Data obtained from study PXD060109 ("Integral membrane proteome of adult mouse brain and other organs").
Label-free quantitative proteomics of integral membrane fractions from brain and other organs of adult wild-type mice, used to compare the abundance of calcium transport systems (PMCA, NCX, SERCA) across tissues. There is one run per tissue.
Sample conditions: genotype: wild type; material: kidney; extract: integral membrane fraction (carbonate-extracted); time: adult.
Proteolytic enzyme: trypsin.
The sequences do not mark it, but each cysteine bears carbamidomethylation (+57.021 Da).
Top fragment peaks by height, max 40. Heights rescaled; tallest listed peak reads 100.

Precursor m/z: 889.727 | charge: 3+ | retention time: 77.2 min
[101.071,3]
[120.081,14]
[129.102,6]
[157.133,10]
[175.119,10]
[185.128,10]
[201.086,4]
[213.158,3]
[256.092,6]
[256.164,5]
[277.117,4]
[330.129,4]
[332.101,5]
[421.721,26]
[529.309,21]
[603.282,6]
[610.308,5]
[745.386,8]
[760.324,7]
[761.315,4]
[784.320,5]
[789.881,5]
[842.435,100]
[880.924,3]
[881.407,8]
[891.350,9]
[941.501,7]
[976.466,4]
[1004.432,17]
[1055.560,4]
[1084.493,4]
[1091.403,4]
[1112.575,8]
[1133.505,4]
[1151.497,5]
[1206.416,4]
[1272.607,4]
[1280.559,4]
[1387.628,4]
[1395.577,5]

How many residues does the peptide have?
Residues: 23.

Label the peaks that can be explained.
175.119 is y1 +R, 529.309 is y4 +PKE, 745.386 is y6 +SE, 842.435 is y7 +P, 421.721 is y7 2+, 941.501 is y8 +V, 1055.560 is y9 +N, 1112.575 is y10 +G, 1272.607 is y11 +C, 1387.628 is y12 +D, 1133.505 is y19 2+, 760.324 is b7, 891.350 is b8 +M, 1004.432 is b9 +I, 1151.497 is b10 +F, 1280.559 is b11 +E, 1395.577 is b12 +D, 256.092 is b3-H2O, 277.117 is int. FE, 332.101 is int. CGN, 101.071 is Q immonium, 120.081 is F immonium

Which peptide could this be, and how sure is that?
{"DSAQKDDMIFEDCGNVPSEPKER": "99%"}

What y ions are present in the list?
y1, y4, y6, y7, y8, y9, y10, y11, y12 and y19.

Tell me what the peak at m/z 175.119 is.
It is y1 at m/z 175.119: the last residue (R), charge 1+.

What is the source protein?
Sodium/potassium-transporting ATPase subunit beta-1 (Atp1b1, P14094), residues 114 to 136.